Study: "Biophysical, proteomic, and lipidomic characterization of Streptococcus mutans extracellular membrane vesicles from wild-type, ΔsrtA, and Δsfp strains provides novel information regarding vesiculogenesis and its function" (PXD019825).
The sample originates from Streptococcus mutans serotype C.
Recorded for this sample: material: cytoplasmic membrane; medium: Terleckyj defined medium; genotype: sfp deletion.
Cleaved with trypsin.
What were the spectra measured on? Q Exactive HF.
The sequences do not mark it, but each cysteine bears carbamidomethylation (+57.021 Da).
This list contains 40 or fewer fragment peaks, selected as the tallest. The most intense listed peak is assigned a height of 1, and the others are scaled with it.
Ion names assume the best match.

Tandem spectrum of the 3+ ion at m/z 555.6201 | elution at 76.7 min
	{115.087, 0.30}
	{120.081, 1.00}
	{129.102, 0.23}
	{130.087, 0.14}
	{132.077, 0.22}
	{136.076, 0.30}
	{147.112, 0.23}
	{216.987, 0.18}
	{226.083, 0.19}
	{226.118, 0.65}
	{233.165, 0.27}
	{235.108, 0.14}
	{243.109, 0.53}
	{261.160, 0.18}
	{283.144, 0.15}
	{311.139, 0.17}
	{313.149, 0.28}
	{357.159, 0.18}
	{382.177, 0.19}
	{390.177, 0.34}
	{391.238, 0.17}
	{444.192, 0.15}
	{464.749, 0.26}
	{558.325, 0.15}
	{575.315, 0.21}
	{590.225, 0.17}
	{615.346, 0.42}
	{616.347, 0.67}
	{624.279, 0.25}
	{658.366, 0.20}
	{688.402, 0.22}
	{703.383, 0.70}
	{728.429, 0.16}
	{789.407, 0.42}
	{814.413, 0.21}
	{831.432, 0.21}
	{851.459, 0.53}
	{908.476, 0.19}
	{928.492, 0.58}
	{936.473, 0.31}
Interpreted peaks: y1 147.112; y3 391.238; y5 616.347; y6 703.383; y7 831.432; y8 928.492; y8²⁺ 464.749; b2 243.109; b3 390.177; b5 624.279; y1-H2O 129.102; y1-NH3 130.087; y7-NH3 814.413; b2-NH3 226.083; internal PQ 226.118; internal YA 235.108; internal FY-CO 283.144; internal FY 311.139; internal PQS 313.149; internal PQM 357.159; internal FYA 382.177; internal SPQM 444.192; imm. F 120.081; imm. Y 136.076
Best candidate: NQFYALPQSPQMLK, 99%
Modified residues: none
Chemical formula: C76H117N19O21S
Error: -0.4 ppm
Explained intensity: 66%
Bond coverage: 9 of 13
Protein match: Aspartate--tRNA(Asp/Asn) ligase (aspS1, Q8DSG3)
Residues: 186-199
Protein's organism: Streptococcus mutans
Measured neutral mass: 1663.838 Da
Stretches of unproven order: N1-Q2, Y4-A5, P10-Q11, M12-L13